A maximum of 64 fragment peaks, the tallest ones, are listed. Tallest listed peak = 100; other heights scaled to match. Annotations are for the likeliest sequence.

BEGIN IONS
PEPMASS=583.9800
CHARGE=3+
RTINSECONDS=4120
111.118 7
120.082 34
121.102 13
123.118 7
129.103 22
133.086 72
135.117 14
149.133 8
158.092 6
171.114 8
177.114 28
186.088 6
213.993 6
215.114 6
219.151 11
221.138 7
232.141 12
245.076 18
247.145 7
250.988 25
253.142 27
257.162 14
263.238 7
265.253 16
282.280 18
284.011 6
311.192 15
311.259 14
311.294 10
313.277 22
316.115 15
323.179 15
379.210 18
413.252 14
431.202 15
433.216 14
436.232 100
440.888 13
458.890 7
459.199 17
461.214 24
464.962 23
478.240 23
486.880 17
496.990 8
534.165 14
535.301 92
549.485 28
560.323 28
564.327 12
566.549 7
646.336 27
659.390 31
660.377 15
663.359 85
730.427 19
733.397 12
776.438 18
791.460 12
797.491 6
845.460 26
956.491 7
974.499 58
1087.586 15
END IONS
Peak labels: 232.141: y2 +GR, 379.210: y3 +F, 436.232: y4 +G, 535.301: y5 +V, 663.359: y6 +Q, 776.438: y7 +I, 257.162: b3 +KAG, 413.252: b5 +GV, 560.323: b6 +F, 659.390: b7 +V, 730.427: b8 +A, 845.460: b9 +D, 974.499: b10 +E, 1087.586: b11 +I, 158.092: y1-NH3, 215.114: y2-NH3, 646.336: y6-NH3, 956.491: b10-H2O, 171.114: int(VA), 186.088: int(AGG), 219.151: int(VF-CO), 245.076: int(DE), 247.145: int(VF), 316.115: int(ADE), 120.082: imm. F
Interpretation: KAGGVFVADEIQVGFGR
Estimated probability: 99%
Explained intensity: 52%
Cleavages seen: 12 of 16
Protein match: 5-phosphohydroxy-L-lysine phospho-lyase (PHYKPL, Q8IUZ5)
Organism: Homo sapiens
Precursor neutral mass: 1748.918 Da
Order taken from the database: K1-G3, G4-V5, G16-R17

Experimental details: Sample: Homo sapiens. Digestion enzyme: trypsin. Acquired with HCD fragmentation.